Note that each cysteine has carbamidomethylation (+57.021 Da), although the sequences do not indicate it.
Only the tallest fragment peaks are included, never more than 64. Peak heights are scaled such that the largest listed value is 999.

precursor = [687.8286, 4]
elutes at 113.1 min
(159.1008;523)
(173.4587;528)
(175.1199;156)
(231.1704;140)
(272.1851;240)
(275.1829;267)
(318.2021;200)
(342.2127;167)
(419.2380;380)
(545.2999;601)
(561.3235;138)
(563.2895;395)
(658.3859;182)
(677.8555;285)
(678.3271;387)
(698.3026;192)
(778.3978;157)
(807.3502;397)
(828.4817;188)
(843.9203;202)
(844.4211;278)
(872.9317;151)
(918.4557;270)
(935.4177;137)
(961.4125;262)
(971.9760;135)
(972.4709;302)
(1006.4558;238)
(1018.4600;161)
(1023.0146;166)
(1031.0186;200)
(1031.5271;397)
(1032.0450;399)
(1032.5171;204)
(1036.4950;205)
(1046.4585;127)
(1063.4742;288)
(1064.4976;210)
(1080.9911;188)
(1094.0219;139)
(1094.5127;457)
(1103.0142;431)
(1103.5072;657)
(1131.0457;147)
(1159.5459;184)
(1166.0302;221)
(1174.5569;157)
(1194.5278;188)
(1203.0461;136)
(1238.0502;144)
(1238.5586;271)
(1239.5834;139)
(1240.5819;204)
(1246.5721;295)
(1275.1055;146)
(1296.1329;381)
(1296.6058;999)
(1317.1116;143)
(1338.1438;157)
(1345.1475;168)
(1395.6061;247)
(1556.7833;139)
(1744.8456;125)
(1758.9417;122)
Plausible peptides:
1) TRSGSGDEQAGMNSEPHYLGILCIR - confident
Mods: only the fixed ones | Mass error: +3.5 ppm | Protein match: LHFPL tetraspan subfamily member 2 protein (Lhfpl2, Q8BGA2) | Taxon: Mus musculus | Precursor neutral mass: 2747.285 Da
Fragment matches:
1103.5072	c21(2+) 13C
545.2999	z4
159.1008	z1
1103.0142	c21(2+)
807.3502	c8
563.2895	c6
678.3271	c7
419.2380	c4
972.4709	z17(2+) 13C
1063.4742	c11
677.8555	z11(2+)
844.4211	z14(2+) 13C
1238.5586	z23(2+) 13C
275.1829	c2
961.4125	c18(2+)
1395.6061	c14
272.1851	z2
1006.4558	c10
1166.0302	z21(2+)
1036.4950	z18(2+)
843.9203	z14(2+)
698.3026	c14(2+)
828.4817	z7
1194.5278	c12
1159.5459	c22(2+)
658.3859	z5
778.3978	z13(2+)
175.1199	y1
1238.0502	z23(2+)
1239.5834	c23(2+)
1094.0219	z19(2+)
1556.7833	z13+H
561.3235	y4
935.4177	c9
971.9760	z17(2+)
1046.4585	c20(2+)
1744.8456	z15+H

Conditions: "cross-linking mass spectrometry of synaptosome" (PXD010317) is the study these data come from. The sample is from Mus musculus. Experimental condition: run type: fraction series; strain: C57BL/6; material: cerebellum; extract: synaptosome fraction; treatment: DSSO cross-linking; fraction: SCX fraction 19. Peptides were generated by digestion with trypsin. Instrument and fragmentation method: LTQ Orbitrap Elite, ETD.